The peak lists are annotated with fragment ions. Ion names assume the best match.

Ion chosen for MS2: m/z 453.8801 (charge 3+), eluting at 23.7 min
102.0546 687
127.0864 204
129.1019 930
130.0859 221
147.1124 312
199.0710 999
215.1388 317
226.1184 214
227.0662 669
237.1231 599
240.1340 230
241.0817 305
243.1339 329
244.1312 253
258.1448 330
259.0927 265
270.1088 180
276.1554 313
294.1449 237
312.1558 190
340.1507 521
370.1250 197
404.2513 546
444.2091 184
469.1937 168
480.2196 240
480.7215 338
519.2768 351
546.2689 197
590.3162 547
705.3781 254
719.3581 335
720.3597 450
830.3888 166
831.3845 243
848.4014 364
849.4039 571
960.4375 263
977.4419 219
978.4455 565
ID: unassigned

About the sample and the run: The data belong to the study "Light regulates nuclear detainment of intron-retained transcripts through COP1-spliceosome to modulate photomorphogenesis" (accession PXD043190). Sampled organism(s): Arabidopsis thaliana. The sample: genotype: DCS2 overexpression (YFP tag); treatment: immunoprecipitation bait DCS2 (YFP tag). Cleaved with trypsin. Fragmentation: HCD; instrument: Orbitrap Fusion.